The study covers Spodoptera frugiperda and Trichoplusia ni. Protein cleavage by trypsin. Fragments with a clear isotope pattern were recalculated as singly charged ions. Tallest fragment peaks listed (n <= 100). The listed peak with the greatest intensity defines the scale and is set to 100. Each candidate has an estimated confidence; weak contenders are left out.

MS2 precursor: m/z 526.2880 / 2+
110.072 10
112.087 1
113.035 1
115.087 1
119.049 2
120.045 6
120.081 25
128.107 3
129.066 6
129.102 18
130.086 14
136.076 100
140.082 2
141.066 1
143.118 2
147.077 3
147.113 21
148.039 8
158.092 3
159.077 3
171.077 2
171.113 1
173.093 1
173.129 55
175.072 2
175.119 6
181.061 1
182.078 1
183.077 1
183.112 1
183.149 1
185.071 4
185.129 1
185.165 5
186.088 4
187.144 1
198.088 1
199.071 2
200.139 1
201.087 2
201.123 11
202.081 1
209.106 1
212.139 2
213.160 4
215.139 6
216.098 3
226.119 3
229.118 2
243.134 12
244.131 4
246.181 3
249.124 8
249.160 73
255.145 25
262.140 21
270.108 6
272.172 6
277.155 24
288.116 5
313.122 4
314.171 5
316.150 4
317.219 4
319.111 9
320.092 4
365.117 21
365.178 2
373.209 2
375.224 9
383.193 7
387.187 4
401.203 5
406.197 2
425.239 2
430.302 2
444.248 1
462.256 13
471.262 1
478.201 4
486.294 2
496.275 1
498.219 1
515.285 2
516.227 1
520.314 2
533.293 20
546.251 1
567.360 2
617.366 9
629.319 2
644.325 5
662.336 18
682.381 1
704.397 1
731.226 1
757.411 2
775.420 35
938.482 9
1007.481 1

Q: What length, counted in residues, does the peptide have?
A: Peptide length = 9 residues.

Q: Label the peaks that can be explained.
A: y1 +K (147.113) | y2 +D (262.140) | y3 +L (375.224) | y4 +S (462.256) | y5 +A (533.293) | y6 +E (662.336) | y7 +L (775.420) | y8 +Y (938.482) | b2 +LY (277.155) | y1-H2O (129.102) | y1-NH3 (130.086) | y2-H2O (244.131) | y4-H2O (444.248) | y5-H2O (515.285) | y6-H2O (644.325) | y7-H2O (757.411) | a2 (249.160) | int AS-H2O (141.066) | int AS (159.077) | int EA-CO (173.093) | int SL-CO (173.129) | int EA-H2O (183.077) | int SL-H2O (183.112) | int EA (201.087) | int SL (201.123) | int LE-CO (215.139) | int LD (229.118) | int LE (243.134) | int EAS-H2O (270.108) | int EAS (288.116) | int LEA (314.171) | int SLD (316.150) | int ASLD (387.187) | int LEAS (401.203) | int YLE (406.197) | immonium Y (136.076)

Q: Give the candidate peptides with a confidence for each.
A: LYLEASLDK [0.99]